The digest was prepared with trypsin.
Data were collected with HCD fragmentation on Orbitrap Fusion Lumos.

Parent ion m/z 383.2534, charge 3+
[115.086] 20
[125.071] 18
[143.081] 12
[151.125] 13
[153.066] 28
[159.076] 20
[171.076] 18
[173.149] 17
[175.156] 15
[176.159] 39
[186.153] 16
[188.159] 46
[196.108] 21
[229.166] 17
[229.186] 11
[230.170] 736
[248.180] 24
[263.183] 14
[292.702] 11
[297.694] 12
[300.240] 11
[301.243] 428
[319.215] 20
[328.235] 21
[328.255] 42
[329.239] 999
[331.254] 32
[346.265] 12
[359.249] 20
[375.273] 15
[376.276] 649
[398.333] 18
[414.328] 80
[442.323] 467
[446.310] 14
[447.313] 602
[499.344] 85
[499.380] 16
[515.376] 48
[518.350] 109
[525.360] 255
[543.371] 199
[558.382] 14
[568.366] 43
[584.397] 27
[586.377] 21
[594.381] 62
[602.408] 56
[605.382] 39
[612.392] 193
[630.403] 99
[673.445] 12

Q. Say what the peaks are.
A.
ion	m/z
internal AA-CO	115.09
internal AA	143.08
internal SA	159.08
whole tag	230.17
a1	301.24
b1	329.24
y1-NH3	359.25
y1	376.28
a2	414.33
b2	442.32
y2	447.31
a3	515.38
y3	518.35
b3-H2O	525.36
b3	543.37
a4	602.41
y4	605.38
b4-H2O	612.39
b4	630.40

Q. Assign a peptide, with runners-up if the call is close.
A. [TMT6plex]-VLTSAAK[TMT6plex]
Est. probability: 0.99

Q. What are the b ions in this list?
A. b1, b2, b3 and b4.

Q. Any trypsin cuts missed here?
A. None were missed.

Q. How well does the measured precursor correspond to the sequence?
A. Since the calculated m/z is 383.2532, the error works out to +0.5 ppm.